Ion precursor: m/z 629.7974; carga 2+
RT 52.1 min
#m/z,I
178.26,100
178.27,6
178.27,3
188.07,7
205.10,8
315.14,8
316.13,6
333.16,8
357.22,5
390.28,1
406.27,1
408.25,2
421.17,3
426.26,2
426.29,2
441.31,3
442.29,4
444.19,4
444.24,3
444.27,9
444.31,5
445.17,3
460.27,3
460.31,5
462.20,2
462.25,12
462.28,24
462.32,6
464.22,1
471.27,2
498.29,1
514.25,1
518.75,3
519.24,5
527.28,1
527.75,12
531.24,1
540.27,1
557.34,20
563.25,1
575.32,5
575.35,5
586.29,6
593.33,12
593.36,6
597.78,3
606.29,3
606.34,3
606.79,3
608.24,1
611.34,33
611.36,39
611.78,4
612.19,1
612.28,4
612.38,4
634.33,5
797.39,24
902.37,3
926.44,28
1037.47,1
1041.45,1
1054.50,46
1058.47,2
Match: SLRNYYEQW
Estimated confidence: very high
Mods: none
Molecular formula: C58H79N15O17
Calculated mass: 1257.5778 Da
Mass error: +1.9 ppm
Intensity explained: 35%
Backbone bonds with an ion: 8 of 8
Protein: Heterogeneous nuclear ribonucleoproteins A2/B1 (HNRNPA2B1, P22626)
Residues: 36-44
Precursor neutral mass: 1257.580 Da
Residues the ladder does not order: none
Ion assignments:
- y1, 205.10
- y2, 333.16
- y3, 462.20
- y6, 902.37
- y7, 1058.47
- y8++, 586.29
- b3, 357.22
- b4, 471.27
- b5, 634.33
- b6, 797.39
- b7, 926.44
- b8, 1054.50
- b8++, 527.75
- y2-H2O, 315.14
- y2-NH3, 316.13
- y3-H2O, 444.19
- y3-NH3, 445.17
- y4-NH3, 608.24
- y7-NH3, 1041.45
- b8-NH3, 1037.47
- b8-H2O++, 518.75
- b8-NH3++, 519.24
- a5, 606.34
- internal-YEQ, 421.17

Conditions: The sample derives from Homo sapiens. Recorded for this sample: material: brain tumor tissue; clinical group: medulloblastoma; extract: HLA class I immunoprecipitation (W6/32). No protease was added before measurement. Acquisition: CID on Orbitrap Fusion Lumos.